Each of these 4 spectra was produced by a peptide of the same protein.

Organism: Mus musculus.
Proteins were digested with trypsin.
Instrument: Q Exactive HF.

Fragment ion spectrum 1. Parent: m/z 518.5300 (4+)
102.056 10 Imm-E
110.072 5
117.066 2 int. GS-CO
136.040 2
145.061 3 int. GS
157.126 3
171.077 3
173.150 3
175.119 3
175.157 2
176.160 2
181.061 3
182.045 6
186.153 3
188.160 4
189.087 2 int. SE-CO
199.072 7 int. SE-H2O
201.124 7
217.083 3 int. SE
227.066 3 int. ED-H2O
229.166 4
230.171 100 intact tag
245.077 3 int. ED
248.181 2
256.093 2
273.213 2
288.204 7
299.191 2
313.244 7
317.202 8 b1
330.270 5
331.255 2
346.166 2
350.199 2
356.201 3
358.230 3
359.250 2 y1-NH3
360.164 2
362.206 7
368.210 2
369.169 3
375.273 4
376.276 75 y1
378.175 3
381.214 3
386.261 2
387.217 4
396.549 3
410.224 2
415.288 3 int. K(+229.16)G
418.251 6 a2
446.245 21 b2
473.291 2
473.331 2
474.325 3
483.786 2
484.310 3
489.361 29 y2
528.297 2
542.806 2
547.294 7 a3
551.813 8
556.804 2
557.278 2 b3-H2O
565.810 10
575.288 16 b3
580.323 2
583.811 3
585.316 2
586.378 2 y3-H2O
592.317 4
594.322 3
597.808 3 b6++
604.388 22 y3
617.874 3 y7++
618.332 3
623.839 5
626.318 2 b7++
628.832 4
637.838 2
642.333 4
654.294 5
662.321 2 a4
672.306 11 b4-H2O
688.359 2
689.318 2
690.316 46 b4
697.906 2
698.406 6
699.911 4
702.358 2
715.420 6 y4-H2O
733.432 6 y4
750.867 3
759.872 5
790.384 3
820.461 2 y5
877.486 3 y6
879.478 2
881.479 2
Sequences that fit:
1. (+229.16)-SEEDM(+15.99)K(+229.16)GSEDLK(+229.16) (firm, 99%)

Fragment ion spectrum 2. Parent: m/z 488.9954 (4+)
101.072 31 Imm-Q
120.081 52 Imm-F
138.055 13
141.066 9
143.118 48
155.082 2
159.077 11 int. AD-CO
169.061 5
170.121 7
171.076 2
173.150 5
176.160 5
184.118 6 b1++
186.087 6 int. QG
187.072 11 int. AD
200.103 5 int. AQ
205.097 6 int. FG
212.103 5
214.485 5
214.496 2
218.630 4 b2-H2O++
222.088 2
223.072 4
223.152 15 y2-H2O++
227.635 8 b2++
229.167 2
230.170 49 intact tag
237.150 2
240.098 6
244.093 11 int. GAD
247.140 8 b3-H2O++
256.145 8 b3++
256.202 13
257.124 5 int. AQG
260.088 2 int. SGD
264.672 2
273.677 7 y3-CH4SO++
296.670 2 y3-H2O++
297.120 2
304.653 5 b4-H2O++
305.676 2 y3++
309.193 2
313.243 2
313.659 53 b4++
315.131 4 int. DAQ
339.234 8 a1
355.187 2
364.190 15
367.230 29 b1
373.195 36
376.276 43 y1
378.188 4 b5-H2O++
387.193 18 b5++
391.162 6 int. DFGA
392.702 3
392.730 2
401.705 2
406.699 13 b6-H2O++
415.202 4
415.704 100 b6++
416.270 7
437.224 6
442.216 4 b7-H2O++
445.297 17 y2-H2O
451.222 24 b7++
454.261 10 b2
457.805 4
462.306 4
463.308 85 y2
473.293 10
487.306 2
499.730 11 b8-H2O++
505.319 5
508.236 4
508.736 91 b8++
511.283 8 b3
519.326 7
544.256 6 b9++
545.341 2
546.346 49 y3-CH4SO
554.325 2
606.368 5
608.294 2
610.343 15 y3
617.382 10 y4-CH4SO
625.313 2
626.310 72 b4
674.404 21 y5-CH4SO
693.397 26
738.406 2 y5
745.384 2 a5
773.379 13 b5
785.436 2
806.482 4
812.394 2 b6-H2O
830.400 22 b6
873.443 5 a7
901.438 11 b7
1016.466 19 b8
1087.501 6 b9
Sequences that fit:
1. (+229.16)-HSGDFGADAQGAM(+15.99)SK(+229.16) (firm, 99%)

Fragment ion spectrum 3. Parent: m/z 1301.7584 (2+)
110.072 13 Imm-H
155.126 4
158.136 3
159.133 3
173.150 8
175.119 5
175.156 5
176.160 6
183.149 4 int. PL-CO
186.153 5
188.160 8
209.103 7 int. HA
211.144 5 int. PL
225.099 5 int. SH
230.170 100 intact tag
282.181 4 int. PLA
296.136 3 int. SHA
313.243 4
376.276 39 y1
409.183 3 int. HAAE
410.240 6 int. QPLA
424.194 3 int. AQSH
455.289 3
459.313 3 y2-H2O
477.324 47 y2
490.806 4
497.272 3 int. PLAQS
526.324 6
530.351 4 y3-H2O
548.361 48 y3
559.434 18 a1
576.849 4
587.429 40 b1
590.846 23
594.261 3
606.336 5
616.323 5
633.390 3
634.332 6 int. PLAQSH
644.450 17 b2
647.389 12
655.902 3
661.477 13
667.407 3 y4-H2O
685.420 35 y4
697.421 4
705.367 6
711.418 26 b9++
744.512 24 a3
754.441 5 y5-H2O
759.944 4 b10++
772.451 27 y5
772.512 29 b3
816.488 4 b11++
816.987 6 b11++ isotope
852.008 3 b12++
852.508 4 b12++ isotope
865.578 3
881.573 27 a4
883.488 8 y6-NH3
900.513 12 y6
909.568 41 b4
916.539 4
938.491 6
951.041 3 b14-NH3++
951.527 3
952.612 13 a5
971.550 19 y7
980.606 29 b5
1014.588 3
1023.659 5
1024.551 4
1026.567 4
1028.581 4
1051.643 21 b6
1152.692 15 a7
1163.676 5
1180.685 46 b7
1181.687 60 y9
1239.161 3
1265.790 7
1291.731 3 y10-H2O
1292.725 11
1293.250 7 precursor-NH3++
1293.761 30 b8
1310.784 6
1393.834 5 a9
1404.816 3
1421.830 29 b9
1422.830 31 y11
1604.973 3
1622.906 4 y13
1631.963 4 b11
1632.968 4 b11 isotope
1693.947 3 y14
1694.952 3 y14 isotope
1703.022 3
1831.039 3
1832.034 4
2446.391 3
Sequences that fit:
1. (+229.16)-K(+229.16)GQHAAEIQPLAQSHATK(+229.16) (firm, 99%)

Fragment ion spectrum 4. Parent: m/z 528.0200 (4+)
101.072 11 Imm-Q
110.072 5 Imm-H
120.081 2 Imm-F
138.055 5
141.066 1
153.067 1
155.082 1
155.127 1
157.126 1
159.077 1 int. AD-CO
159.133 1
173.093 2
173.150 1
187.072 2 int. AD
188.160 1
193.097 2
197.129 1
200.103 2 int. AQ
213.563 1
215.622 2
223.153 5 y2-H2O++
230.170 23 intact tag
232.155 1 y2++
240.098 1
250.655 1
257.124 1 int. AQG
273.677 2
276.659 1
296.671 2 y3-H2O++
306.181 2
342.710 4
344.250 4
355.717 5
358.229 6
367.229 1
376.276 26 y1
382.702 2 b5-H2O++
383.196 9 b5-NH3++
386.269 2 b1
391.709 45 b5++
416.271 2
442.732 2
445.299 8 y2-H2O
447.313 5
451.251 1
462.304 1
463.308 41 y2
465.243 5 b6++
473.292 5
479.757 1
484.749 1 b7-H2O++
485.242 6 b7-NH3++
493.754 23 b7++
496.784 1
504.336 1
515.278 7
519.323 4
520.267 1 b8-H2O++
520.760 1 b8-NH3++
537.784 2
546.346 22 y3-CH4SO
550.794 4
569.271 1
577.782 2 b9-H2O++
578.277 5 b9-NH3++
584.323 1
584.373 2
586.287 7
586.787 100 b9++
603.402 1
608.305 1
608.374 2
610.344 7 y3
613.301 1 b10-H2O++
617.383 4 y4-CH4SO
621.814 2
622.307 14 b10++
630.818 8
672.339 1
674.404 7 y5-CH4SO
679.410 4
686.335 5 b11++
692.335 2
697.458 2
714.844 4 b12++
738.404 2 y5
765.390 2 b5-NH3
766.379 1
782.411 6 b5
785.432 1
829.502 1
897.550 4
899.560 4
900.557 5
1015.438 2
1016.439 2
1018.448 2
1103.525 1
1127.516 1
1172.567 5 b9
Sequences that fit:
1. (+229.16)-RHSGDFGADAQGAM(+15.99)SK(+229.16) (firm, 99%)

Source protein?
Myoglobin (Mb, P04247).

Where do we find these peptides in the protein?
SEEDMKGSEDLK (52-63), KGQHAAEIQPLAQSHATK (80-97), RHSGDFGADAQGAMSK (119-134), HSGDFGADAQGAMSK (120-134).

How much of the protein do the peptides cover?
46 out of 154 residues (30%).